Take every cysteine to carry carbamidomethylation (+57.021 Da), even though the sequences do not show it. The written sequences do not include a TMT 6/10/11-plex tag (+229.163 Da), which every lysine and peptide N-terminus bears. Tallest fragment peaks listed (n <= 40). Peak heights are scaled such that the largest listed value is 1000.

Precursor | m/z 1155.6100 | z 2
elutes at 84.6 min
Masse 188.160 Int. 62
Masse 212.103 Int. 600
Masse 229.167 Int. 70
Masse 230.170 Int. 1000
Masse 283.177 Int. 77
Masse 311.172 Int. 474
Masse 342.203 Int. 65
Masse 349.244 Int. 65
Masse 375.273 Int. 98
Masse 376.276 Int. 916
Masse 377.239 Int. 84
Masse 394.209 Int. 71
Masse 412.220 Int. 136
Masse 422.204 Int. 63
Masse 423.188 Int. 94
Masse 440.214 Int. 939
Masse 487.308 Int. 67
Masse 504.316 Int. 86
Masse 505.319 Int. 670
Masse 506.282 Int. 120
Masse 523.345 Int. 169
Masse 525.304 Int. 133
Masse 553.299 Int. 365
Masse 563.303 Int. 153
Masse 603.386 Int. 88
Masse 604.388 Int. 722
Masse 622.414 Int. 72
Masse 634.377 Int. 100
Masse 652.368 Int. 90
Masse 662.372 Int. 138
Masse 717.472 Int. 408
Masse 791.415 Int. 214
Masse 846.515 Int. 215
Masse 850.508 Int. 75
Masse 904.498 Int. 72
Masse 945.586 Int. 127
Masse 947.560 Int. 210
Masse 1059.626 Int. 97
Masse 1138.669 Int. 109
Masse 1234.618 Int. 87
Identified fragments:
- y1, 376.276
- y2, 523.345
- y3, 622.414
- y5, 850.508
- y6, 947.560
- b1, 377.239
- b2, 506.282
- b3, 563.303
- b4, 662.372
- b5, 791.415
- b6, 904.498
- b9, 1234.618
- a1, 349.244
- a4, 634.377
- internal VEL, 342.203
- tag ion, 230.170
Plausible peptides:
#1 FEGVELNTDEPPMVFK [0.99]
Molecular formula: C100[13C]8H166N20[15N]2O31S
Error: +1.5 ppm
Share of listed intensity explained: 38%
Observed mass: 2309.205 Da

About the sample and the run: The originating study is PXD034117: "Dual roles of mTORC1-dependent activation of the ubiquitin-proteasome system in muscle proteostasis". The sample derives from Mus musculus. Experimental condition: material: skeletal muscle. Proteolytic enzyme: trypsin. Measured on Q Exactive HF.